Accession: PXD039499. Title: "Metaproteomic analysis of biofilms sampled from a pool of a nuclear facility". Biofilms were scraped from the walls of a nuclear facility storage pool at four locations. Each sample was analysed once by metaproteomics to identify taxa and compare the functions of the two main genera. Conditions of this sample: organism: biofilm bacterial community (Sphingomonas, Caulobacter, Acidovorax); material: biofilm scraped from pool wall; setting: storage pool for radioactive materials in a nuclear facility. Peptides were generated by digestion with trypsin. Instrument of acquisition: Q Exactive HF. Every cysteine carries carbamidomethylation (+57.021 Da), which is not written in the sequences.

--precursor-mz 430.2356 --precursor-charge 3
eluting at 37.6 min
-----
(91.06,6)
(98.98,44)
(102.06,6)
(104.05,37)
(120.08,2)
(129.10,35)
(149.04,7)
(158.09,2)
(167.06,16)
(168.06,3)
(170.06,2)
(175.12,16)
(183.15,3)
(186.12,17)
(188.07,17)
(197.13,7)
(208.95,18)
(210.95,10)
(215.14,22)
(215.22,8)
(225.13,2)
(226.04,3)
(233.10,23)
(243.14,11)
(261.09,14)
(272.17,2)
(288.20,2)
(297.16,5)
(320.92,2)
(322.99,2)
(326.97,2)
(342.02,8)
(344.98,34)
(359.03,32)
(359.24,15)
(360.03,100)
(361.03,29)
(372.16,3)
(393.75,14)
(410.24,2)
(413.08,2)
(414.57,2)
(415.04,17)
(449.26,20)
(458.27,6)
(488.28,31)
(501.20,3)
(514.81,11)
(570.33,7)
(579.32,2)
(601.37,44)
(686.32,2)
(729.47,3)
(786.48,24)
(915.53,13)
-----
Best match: MELEGKLEALR
P(correct): 99%
Lower-ranked matches: nothing close
Modifications: none | Elemental formula: C55H97N15O18S | Intensity explained: 38% | Backbone bonds with an ion: 10 of 10 | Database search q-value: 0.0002 | Precursor neutral mass: 1287.685 Da | Order not shown by the fragments: none
Explained peaks: y1 175.12 | y2 288.20 | y3 359.24 | y4 488.28 | y5 601.37 | y6 729.47 | y7 786.48 | y7++ 393.75 | y8 915.53 | y8++ 458.27 | y9++ 514.81 | y10++ 579.32 | b2 261.09 | y1-NH3 158.09 | y8-H2O++ 449.26 | y10-H2O++ 570.33 | a2 233.10 | immonium E 102.06 | immonium M 104.05